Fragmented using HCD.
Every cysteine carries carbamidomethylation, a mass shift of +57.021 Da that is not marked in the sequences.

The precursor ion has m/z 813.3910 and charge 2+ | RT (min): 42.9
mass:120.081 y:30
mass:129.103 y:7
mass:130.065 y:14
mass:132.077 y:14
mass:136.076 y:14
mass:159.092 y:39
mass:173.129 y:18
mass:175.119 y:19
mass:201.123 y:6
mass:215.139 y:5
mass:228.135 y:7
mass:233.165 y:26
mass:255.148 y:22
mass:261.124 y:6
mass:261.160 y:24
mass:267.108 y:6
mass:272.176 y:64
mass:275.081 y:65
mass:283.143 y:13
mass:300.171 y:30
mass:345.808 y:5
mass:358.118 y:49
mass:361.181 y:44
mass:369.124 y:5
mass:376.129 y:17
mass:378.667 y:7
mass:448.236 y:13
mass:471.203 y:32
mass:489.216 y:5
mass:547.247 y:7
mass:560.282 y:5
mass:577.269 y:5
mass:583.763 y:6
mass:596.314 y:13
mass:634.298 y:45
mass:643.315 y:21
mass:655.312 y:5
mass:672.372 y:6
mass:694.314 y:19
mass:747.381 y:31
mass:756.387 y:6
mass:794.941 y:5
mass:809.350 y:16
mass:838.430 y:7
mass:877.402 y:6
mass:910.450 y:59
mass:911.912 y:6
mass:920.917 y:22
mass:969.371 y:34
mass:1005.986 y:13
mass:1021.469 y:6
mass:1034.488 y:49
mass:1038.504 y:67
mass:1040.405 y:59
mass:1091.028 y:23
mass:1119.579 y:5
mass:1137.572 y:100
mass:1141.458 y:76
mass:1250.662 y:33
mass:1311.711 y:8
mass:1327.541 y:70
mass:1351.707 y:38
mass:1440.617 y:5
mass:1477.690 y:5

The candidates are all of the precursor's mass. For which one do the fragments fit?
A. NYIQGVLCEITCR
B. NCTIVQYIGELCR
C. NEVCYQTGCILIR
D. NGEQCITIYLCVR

NCTIVQYIGELCR (B). Looking at matched b and y ions, we get 1 for A, 13 for B, 1 for C and 1 for D.

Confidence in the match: 0.99
Identified fragments: 136.076 is immonium Y, 175.119 is y1, 215.139 is int TI, 228.135 is int VQ, 275.081 is b2, 358.118 is b3-H2O, 376.129 is b3, 448.236 is y3, 471.203 is b4-H2O, 489.216 is b4, 560.282 is y9-H2O++, 577.269 is y4, 634.298 is y5, 747.381 is y6, 910.450 is y7, 1021.469 is y8-NH3, 1038.504 is y8, 1137.572 is y9, 1250.662 is y10, 1351.707 is y11